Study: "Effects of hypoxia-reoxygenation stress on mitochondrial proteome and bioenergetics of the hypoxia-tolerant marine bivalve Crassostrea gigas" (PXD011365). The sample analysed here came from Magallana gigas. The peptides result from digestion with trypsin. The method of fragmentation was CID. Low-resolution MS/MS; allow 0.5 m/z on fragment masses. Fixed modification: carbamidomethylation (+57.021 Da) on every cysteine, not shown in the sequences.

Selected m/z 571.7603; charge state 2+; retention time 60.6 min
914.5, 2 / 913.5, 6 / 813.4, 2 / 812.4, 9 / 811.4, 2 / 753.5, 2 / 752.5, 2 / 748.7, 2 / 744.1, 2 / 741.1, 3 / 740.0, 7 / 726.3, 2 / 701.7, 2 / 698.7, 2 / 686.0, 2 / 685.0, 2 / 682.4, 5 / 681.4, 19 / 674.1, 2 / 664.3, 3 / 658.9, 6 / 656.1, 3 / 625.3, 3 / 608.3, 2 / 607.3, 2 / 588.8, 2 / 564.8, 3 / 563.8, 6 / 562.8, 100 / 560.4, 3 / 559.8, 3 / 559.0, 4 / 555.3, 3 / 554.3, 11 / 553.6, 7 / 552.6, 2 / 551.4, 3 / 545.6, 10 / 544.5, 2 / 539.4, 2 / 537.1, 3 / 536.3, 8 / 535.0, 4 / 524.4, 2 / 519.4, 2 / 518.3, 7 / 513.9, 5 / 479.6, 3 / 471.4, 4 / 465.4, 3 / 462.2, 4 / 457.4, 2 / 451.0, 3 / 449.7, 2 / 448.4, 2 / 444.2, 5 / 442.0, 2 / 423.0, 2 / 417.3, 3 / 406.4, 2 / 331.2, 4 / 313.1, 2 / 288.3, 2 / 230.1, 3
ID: DNTMYTEIR 99%
Modifications: none
Molecular formula: C47H75N13O18S
Theoretical neutral mass: 1141.5074 Da
Precursor neutral mass: 1141.506 Da
Peaks accounted for:
230.1  b2
313.1  b3-H2O
331.2  b3
417.3  y3
444.2  b4-H2O
462.2  b4
518.3  y4
519.4  y4 iso1
562.8  precursor-H2O++
607.3  b5-H2O
625.3  b5
681.4  y5
682.4  y5 iso1
726.3  b6
812.4  y6
813.4  y6 iso1
913.5  y7
914.5  y7 iso1